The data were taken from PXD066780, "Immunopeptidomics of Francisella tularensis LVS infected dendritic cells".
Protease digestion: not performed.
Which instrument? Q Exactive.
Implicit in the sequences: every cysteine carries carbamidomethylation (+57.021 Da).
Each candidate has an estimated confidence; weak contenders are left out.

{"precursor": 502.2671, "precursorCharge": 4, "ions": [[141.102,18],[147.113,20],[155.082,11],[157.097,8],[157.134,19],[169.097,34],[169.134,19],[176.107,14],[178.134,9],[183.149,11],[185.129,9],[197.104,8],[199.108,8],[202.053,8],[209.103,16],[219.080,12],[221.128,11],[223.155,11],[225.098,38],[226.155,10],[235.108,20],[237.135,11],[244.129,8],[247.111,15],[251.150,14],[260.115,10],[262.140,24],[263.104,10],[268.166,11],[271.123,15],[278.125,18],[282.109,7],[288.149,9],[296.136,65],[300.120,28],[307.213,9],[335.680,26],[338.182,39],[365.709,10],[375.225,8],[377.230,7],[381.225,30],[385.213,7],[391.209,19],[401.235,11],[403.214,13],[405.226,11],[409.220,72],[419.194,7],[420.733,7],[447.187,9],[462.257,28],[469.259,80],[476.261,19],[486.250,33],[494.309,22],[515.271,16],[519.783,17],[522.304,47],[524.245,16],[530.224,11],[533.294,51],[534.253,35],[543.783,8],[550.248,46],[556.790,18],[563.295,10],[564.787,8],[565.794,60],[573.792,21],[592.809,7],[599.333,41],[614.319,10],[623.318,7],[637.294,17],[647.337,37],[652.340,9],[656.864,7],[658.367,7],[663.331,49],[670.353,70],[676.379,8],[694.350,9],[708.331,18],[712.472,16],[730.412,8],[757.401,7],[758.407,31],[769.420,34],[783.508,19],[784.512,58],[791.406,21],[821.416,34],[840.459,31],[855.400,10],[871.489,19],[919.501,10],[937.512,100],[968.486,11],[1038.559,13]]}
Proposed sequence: LASHLPSDFTPAVHASLDK, 99%
Modifications: none | Precursor error: +6.2 ppm | Backbone bonds with an ion: 15 of 18 | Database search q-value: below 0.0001 | Protein: Hemoglobin subunit alpha (HBA, P01966) | Protein's organism: Bos taurus | Observed mass: 2005.039 Da
Fragment ions:
y1 147.11
y2 262.14
y3 375.23
y4 462.26
y5 533.29
y6 670.35
y6 2+ 335.68
y7 769.42
y7 2+ 385.21
y8 840.46
y8 2+ 420.73
y9 937.51
y9 2+ 469.26
y10 1038.56
y10 2+ 519.78
y13 2+ 694.35
b2 185.13
b4 409.22
b5 522.30
b8 821.42
b9 968.49
y2-H2O 244.13
y6-H2O 652.34
y9-H2O 919.50
b4-H2O 391.21
a2 157.13
a4 381.23
a5 494.31
int(PAV) 268.17
int(ASH-H2O) 278.13
int(PSD-H2O) 282.11
int(ASH) 296.14
int(PSD) 300.12
int(SHL) 338.18
int(PAVH) 405.23
int(PSDF) 447.19
int(PAVHA) 476.26
int(PAVHAS) 563.30